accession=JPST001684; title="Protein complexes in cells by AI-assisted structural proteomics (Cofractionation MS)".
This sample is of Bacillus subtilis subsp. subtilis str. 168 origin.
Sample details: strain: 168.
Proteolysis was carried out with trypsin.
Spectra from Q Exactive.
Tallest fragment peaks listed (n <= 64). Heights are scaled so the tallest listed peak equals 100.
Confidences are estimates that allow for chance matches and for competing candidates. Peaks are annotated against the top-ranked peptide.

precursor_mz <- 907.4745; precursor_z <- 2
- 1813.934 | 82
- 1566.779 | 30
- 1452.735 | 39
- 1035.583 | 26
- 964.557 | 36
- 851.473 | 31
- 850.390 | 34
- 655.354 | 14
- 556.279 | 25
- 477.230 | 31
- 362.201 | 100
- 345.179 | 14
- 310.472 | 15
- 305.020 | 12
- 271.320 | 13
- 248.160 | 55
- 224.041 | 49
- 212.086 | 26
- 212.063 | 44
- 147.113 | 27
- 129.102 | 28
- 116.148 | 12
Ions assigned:
mz,ion
129.102,y(1)-H2O
147.113,y(1)
248.160,y(2)
345.179,y(3)-NH3
362.201,y(3)
477.230,y(4)
556.279,b(5)
655.354,b(6)
850.390,y(9)
851.473,b(8)
964.557,b(9)
1035.583,b(10)
1452.735,b(15)
1566.779,b(16)
1813.934,parent
Possible peptides:
* EVNGRVPVIAGTGSN[+0.9840]NTK (prob. 0.80)
* EVNGRVPVIAGTGSNN[+0.9840]TK (prob. 0.20)
Too few site-determining ions to place the modification firmly.
Organism: Bacillus subtilis